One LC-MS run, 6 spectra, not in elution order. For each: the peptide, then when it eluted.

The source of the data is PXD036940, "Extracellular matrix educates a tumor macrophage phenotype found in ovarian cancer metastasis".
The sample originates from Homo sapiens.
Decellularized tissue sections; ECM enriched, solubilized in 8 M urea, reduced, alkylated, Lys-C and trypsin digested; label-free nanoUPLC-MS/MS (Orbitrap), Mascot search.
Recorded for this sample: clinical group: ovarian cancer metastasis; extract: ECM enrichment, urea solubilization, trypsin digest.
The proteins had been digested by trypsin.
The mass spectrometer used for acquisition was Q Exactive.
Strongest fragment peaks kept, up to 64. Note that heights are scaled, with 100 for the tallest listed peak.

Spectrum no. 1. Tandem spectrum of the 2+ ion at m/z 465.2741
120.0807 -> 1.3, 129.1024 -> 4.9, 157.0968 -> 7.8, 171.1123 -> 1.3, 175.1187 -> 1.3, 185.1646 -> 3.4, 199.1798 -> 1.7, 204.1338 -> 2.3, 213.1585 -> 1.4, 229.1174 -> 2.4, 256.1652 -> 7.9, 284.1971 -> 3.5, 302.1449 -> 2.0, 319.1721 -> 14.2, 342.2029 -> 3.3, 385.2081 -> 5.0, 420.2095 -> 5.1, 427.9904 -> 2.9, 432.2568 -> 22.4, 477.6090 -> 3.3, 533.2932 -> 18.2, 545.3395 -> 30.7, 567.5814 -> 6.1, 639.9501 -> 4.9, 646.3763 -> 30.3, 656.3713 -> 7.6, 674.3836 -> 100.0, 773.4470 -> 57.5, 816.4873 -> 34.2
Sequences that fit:
- [Carbamyl]-LVEIIGSR (prob. 0.85)
- other (prob. 0.15)
Annotation:
120.0807 -> 1.3 [?], 129.1024 -> 4.9 [a1], 157.0968 -> 7.8 [b1], 171.1123 -> 1.3 [IG internal], 175.1187 -> 1.3 [y1], 185.1646 -> 3.4 [?], 199.1798 -> 1.7 [?], 204.1338 -> 2.3 [?], 213.1585 -> 1.4 [?], 229.1174 -> 2.4 [VE internal], 256.1652 -> 7.9 [b2], 284.1971 -> 3.5 [IIG internal], 302.1449 -> 2.0 [y3-NH3], 319.1721 -> 14.2 [y3], 342.2029 -> 3.3 [VEI internal], 385.2081 -> 5.0 [b3], 420.2095 -> 5.1 [?], 427.9904 -> 2.9 [?], 432.2568 -> 22.4 [y4], 477.6090 -> 3.3 [?], 533.2932 -> 18.2 [?], 545.3395 -> 30.7 [y5], 567.5814 -> 6.1 [?], 639.9501 -> 4.9 [?], 646.3763 -> 30.3 [?], 656.3713 -> 7.6 [y6-H2O], 674.3836 -> 100.0 [y6], 773.4470 -> 57.5 [y7], 816.4873 -> 34.2 [?]
RT (min): 110.2

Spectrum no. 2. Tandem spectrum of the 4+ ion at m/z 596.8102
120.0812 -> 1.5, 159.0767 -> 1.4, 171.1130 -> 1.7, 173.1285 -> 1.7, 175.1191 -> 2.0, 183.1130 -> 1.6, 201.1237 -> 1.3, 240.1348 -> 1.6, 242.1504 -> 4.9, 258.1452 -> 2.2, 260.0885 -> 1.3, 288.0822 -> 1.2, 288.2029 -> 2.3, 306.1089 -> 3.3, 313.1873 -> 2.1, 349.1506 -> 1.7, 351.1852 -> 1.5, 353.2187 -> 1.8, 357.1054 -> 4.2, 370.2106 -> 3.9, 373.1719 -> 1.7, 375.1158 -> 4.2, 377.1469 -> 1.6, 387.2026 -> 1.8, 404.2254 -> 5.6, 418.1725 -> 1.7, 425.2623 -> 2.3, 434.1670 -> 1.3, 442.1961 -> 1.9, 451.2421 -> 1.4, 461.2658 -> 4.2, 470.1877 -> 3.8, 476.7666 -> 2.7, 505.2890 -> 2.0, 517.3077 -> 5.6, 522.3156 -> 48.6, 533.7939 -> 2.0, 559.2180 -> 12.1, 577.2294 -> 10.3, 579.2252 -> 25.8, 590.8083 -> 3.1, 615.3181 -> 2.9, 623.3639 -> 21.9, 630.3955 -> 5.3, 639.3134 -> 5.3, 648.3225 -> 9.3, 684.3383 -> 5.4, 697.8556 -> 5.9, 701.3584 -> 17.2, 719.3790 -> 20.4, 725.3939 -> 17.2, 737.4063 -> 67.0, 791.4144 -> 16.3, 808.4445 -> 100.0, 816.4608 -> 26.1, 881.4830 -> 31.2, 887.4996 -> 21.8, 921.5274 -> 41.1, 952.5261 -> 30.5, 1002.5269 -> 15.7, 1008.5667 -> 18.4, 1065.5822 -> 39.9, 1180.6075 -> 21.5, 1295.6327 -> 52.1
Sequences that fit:
- LGLSFNSISAVDN[Deamidated]GSLANTPHLR (prob. 0.95)
Annotation:
120.0812 -> 1.5 [immonium F], 159.0767 -> 1.4 [SA internal], 171.1130 -> 1.7 [b2], 173.1285 -> 1.7 [LS-CO internal], 175.1191 -> 2.0 [y1], 183.1130 -> 1.6 [LS-H2O internal], 201.1237 -> 1.3 [LS internal], 240.1348 -> 1.6 [GLS-H2O internal], 242.1504 -> 4.9 [?], 258.1452 -> 2.2 [GLS internal], 260.0885 -> 1.3 [N[Deamidated]GS internal], 288.0822 -> 1.2 [DN[Deamidated]G internal], 288.2029 -> 2.3 [y2], 306.1089 -> 3.3 [?], 313.1873 -> 2.1 [?], 349.1506 -> 1.7 [SFN internal], 351.1852 -> 1.5 [?], 353.2187 -> 1.8 [b4-H2O], 357.1054 -> 4.2 [?], 370.2106 -> 3.9 [?], 373.1719 -> 1.7 [SAVD internal], 375.1158 -> 4.2 [DN[Deamidated]GS internal], 377.1469 -> 1.6 [?], 387.2026 -> 1.8 [?], 404.2254 -> 5.6 [?], 418.1725 -> 1.7 [?], 425.2623 -> 2.3 [y3], 434.1670 -> 1.3 [?], 442.1961 -> 1.9 [?], 451.2421 -> 1.4 [?], 461.2658 -> 4.2 [y8²⁺], 470.1877 -> 3.8 [?], 476.7666 -> 2.7 [?], 505.2890 -> 2.0 [y4-NH3], 517.3077 -> 5.6 [?], 522.3156 -> 48.6 [y4], 533.7939 -> 2.0 [?], 559.2180 -> 12.1 [?], 577.2294 -> 10.3 [?], 579.2252 -> 25.8 [?], 590.8083 -> 3.1 [y11²⁺], 615.3181 -> 2.9 [b6-NH3], 623.3639 -> 21.9 [y5], 630.3955 -> 5.3 [?], 639.3134 -> 5.3 [y12-H2O²⁺], 648.3225 -> 9.3 [y12²⁺], 684.3383 -> 5.4 [?], 697.8556 -> 5.9 [y13²⁺], 701.3584 -> 17.2 [b7-H2O], 719.3790 -> 20.4 [b7], 725.3939 -> 17.2 [?], 737.4063 -> 67.0 [y6], 791.4144 -> 16.3 [y7-NH3], 808.4445 -> 100.0 [y7], 816.4608 -> 26.1 [?], 881.4830 -> 31.2 [?], 887.4996 -> 21.8 [?], 921.5274 -> 41.1 [y8], 952.5261 -> 30.5 [?], 1002.5269 -> 15.7 [?], 1008.5667 -> 18.4 [y9], 1065.5822 -> 39.9 [y10], 1180.6075 -> 21.5 [y11], 1295.6327 -> 52.1 [y12]
RT (min): 95.8

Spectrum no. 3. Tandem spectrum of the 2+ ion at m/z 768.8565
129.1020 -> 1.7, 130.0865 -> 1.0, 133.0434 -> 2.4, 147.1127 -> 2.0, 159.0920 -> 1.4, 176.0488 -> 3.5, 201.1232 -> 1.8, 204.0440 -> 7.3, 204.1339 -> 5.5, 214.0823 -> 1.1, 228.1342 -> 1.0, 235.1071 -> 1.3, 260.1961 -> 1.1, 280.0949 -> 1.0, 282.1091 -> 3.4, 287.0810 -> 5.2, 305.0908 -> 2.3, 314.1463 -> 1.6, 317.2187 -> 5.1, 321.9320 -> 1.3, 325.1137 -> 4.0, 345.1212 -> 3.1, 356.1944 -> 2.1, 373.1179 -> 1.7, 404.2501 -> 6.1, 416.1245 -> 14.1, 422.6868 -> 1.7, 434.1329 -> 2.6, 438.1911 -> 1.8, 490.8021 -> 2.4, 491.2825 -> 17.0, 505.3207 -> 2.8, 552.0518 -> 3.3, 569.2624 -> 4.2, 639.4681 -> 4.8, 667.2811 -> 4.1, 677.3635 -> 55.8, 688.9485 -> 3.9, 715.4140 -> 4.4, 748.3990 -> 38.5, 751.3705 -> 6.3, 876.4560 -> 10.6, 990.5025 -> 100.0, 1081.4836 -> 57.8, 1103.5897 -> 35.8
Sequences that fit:
- [Carbamyl]-C[Carbamidomethyl]TELNQAWSSLGK (prob. 0.90)
Annotation:
129.1020 -> 1.7 [y1-H2O], 130.0865 -> 1.0 [y1-NH3], 133.0434 -> 2.4 [immonium C(cam)], 147.1127 -> 2.0 [y1], 159.0920 -> 1.4 [immonium W], 176.0488 -> 3.5 [a1], 201.1232 -> 1.8 [SL internal], 204.0440 -> 7.3 [b1], 204.1339 -> 5.5 [y2], 214.0823 -> 1.1 [?], 228.1342 -> 1.0 [LN internal], 235.1071 -> 1.3 [?], 260.1961 -> 1.1 [?], 280.0949 -> 1.0 [?], 282.1091 -> 3.4 [?], 287.0810 -> 5.2 [b2-H2O], 305.0908 -> 2.3 [b2], 314.1463 -> 1.6 [NQA internal], 317.2187 -> 5.1 [y3], 321.9320 -> 1.3 [?], 325.1137 -> 4.0 [?], 345.1212 -> 3.1 [?], 356.1944 -> 2.1 [LNQ internal], 373.1179 -> 1.7 [?], 404.2501 -> 6.1 [y4], 416.1245 -> 14.1 [b3-H2O], 422.6868 -> 1.7 [?], 434.1329 -> 2.6 [b3], 438.1911 -> 1.8 [?], 490.8021 -> 2.4 [?], 491.2825 -> 17.0 [y5], 505.3207 -> 2.8 [?], 552.0518 -> 3.3 [?], 569.2624 -> 4.2 [?], 639.4681 -> 4.8 [?], 667.2811 -> 4.1 [?], 677.3635 -> 55.8 [y6], 688.9485 -> 3.9 [?], 715.4140 -> 4.4 [?], 748.3990 -> 38.5 [y7], 751.3705 -> 6.3 [?], 876.4560 -> 10.6 [y8], 990.5025 -> 100.0 [y9], 1081.4836 -> 57.8 [?], 1103.5897 -> 35.8 [y10]
RT (min): 99.5

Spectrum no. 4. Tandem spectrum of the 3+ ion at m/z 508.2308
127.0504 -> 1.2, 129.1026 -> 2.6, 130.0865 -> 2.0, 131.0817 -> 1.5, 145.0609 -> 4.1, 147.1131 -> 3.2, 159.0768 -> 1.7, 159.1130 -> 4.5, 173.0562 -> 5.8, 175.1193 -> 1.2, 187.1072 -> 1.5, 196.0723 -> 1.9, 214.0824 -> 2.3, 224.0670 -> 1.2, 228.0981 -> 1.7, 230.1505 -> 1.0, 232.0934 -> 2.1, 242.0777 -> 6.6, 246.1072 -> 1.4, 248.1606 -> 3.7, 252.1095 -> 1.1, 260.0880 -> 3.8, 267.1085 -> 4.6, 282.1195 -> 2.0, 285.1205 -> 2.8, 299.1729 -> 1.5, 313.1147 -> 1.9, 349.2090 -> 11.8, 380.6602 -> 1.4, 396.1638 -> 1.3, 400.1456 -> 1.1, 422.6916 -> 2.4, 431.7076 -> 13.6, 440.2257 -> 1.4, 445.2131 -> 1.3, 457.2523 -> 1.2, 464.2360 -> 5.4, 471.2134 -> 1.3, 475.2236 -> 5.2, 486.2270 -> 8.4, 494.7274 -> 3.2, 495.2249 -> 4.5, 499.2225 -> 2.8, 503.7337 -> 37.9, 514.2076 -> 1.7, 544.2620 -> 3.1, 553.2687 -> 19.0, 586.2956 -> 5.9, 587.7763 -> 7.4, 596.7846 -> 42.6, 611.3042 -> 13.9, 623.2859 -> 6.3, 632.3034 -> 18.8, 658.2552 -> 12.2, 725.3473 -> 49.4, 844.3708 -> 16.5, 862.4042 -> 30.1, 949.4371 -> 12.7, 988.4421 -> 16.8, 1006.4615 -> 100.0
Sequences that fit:
- DGSASVGSHNFDTTK (prob. 0.99)
Annotation:
127.0504 -> 1.2 [?], 129.1026 -> 2.6 [y1-H2O], 130.0865 -> 2.0 [y1-NH3], 131.0817 -> 1.5 [SA-CO internal], 145.0609 -> 4.1 [a2], 147.1131 -> 3.2 [y1], 159.0768 -> 1.7 [SA internal], 159.1130 -> 4.5 [SV-CO internal], 173.0562 -> 5.8 [b2], 175.1193 -> 1.2 [?], 187.1072 -> 1.5 [SV internal], 196.0723 -> 1.9 [?], 214.0824 -> 2.3 [?], 224.0670 -> 1.2 [?], 228.0981 -> 1.7 [SAS-H2O internal], 230.1505 -> 1.0 [y2-H2O], 232.0934 -> 2.1 [a3], 242.0777 -> 6.6 [b3-H2O], 246.1072 -> 1.4 [SAS internal], 248.1606 -> 3.7 [y2], 252.1095 -> 1.1 [HN internal], 260.0880 -> 3.8 [b3], 267.1085 -> 4.6 [?], 282.1195 -> 2.0 [GSH internal], 285.1205 -> 2.8 [?], 299.1729 -> 1.5 [?], 313.1147 -> 1.9 [b4-H2O], 349.2090 -> 11.8 [y3], 380.6602 -> 1.4 [?], 396.1638 -> 1.3 [GSHN internal], 400.1456 -> 1.1 [b5-H2O], 422.6916 -> 2.4 [?], 431.7076 -> 13.6 [y7²⁺], 440.2257 -> 1.4 [?], 445.2131 -> 1.3 [?], 457.2523 -> 1.2 [?], 464.2360 -> 5.4 [y4], 471.2134 -> 1.3 [?], 475.2236 -> 5.2 [y8²⁺], 486.2270 -> 8.4 [?], 494.7274 -> 3.2 [y9-H2O²⁺], 495.2249 -> 4.5 [y9-NH3²⁺], 499.2225 -> 2.8 [?], 503.7337 -> 37.9 [y9²⁺], 514.2076 -> 1.7 [HNFD internal], 544.2620 -> 3.1 [y10-H2O²⁺], 553.2687 -> 19.0 [y10²⁺], 586.2956 -> 5.9 [?], 587.7763 -> 7.4 [y11-H2O²⁺], 596.7846 -> 42.6 [y11²⁺], 611.3042 -> 13.9 [y5], 623.2859 -> 6.3 [?], 632.3034 -> 18.8 [y12²⁺], 658.2552 -> 12.2 [?], 725.3473 -> 49.4 [y6], 844.3708 -> 16.5 [?], 862.4042 -> 30.1 [y7], 949.4371 -> 12.7 [y8], 988.4421 -> 16.8 [y9-H2O], 1006.4615 -> 100.0 [y9]
RT (min): 34.1

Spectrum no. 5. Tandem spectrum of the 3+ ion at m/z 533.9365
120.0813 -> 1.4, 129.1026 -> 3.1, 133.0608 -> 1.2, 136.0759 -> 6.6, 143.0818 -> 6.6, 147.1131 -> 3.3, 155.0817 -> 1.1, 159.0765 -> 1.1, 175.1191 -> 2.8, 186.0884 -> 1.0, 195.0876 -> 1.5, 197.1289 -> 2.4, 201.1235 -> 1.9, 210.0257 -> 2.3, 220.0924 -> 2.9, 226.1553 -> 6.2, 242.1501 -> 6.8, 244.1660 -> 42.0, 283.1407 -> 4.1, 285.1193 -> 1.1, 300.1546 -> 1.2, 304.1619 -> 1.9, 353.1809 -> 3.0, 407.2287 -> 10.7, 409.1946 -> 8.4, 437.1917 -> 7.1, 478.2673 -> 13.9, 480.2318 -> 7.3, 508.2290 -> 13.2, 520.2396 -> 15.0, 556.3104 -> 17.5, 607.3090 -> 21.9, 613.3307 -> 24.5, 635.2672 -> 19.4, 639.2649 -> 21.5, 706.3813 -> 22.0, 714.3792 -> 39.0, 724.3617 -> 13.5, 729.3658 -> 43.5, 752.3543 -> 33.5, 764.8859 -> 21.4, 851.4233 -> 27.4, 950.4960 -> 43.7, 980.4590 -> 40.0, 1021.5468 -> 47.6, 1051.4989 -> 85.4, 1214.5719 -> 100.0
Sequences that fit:
- AAGGQGHAMIVEAYPK (prob. 0.99)
Annotation:
120.0813 -> 1.4 [?], 129.1026 -> 3.1 [y1-H2O], 133.0608 -> 1.2 [?], 136.0759 -> 6.6 [immonium Y], 143.0818 -> 6.6 [b2], 147.1131 -> 3.3 [y1], 155.0817 -> 1.1 [?], 159.0765 -> 1.1 [?], 175.1191 -> 2.8 [?], 186.0884 -> 1.0 [AGG internal], 195.0876 -> 1.5 [?], 197.1289 -> 2.4 [?], 201.1235 -> 1.9 [?], 210.0257 -> 2.3 [?], 220.0924 -> 2.9 [?], 226.1553 -> 6.2 [y2-H2O], 242.1501 -> 6.8 [?], 244.1660 -> 42.0 [y2], 283.1407 -> 4.1 [?], 285.1193 -> 1.1 [?], 300.1546 -> 1.2 [VEA internal], 304.1619 -> 1.9 [y5²⁺], 353.1809 -> 3.0 [?], 407.2287 -> 10.7 [y3], 409.1946 -> 8.4 [?], 437.1917 -> 7.1 [?], 478.2673 -> 13.9 [y4], 480.2318 -> 7.3 [?], 508.2290 -> 13.2 [?], 520.2396 -> 15.0 [?], 556.3104 -> 17.5 [?], 607.3090 -> 21.9 [y5], 613.3307 -> 24.5 [?], 635.2672 -> 19.4 [?], 639.2649 -> 21.5 [?], 706.3813 -> 22.0 [y6], 714.3792 -> 39.0 [?], 724.3617 -> 13.5 [?], 729.3658 -> 43.5 [y14²⁺], 752.3543 -> 33.5 [?], 764.8859 -> 21.4 [y15²⁺], 851.4233 -> 27.4 [?], 950.4960 -> 43.7 [y8], 980.4590 -> 40.0 [?], 1021.5468 -> 47.6 [y9], 1051.4989 -> 85.4 [?], 1214.5719 -> 100.0 [?]
RT (min): 49.9

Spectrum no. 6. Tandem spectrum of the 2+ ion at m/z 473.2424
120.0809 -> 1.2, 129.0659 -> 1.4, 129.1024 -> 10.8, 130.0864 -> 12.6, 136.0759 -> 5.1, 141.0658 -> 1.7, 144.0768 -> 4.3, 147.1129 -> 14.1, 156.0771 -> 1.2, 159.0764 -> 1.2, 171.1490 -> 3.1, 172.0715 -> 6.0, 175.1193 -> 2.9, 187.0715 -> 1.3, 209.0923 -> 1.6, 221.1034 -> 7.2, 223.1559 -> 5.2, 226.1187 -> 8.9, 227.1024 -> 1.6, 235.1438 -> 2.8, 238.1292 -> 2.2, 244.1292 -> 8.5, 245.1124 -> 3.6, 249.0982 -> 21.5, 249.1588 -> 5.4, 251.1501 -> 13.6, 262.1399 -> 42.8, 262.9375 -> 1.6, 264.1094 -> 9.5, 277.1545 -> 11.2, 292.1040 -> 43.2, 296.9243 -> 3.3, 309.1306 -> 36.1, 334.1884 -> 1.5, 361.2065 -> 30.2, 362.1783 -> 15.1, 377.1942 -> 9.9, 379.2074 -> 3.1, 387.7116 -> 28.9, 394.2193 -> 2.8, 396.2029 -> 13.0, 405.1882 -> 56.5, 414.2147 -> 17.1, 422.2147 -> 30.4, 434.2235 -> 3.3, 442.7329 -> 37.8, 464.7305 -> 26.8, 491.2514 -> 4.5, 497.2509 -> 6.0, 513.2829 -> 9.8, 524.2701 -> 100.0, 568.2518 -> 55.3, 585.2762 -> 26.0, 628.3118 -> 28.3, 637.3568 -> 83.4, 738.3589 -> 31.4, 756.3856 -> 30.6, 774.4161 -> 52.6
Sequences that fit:
- [Carbamyl]-QHLYVDK (prob. 0.90)
Annotation:
120.0809 -> 1.2 [?], 129.0659 -> 1.4 [?], 129.1024 -> 10.8 [y1-H2O], 130.0864 -> 12.6 [y1-NH3], 136.0759 -> 5.1 [immonium Y], 141.0658 -> 1.7 [?], 144.0768 -> 4.3 [a1], 147.1129 -> 14.1 [y1], 156.0771 -> 1.2 [?], 159.0764 -> 1.2 [?], 171.1490 -> 3.1 [?], 172.0715 -> 6.0 [b1], 175.1193 -> 2.9 [?], 187.0715 -> 1.3 [?], 209.0923 -> 1.6 [?], 221.1034 -> 7.2 [?], 223.1559 -> 5.2 [HL-CO internal], 226.1187 -> 8.9 [?], 227.1024 -> 1.6 [?], 235.1438 -> 2.8 [?], 238.1292 -> 2.2 [?], 244.1292 -> 8.5 [y2-H2O], 245.1124 -> 3.6 [y2-NH3], 249.0982 -> 21.5 [?], 249.1588 -> 5.4 [LY-CO internal], 251.1501 -> 13.6 [HL internal], 262.1399 -> 42.8 [y2], 262.9375 -> 1.6 [?], 264.1094 -> 9.5 [?], 277.1545 -> 11.2 [LY internal], 292.1040 -> 43.2 [b2-NH3], 296.9243 -> 3.3 [?], 309.1306 -> 36.1 [b2], 334.1884 -> 1.5 [?], 361.2065 -> 30.2 [y3], 362.1783 -> 15.1 [?], 377.1942 -> 9.9 [?], 379.2074 -> 3.1 [?], 387.7116 -> 28.9 [y6²⁺], 394.2193 -> 2.8 [a3], 396.2029 -> 13.0 [?], 405.1882 -> 56.5 [b3-NH3], 414.2147 -> 17.1 [HLY internal], 422.2147 -> 30.4 [b3], 434.2235 -> 3.3 [?], 442.7329 -> 37.8 [?], 464.7305 -> 26.8 [precursor-NH3²⁺], 491.2514 -> 4.5 [LYVD internal], 497.2509 -> 6.0 [?], 513.2829 -> 9.8 [HLYV internal], 524.2701 -> 100.0 [y4], 568.2518 -> 55.3 [b4-NH3], 585.2762 -> 26.0 [b4], 628.3118 -> 28.3 [?], 637.3568 -> 83.4 [y5], 738.3589 -> 31.4 [?], 756.3856 -> 30.6 [?], 774.4161 -> 52.6 [y6]
RT (min): 38.2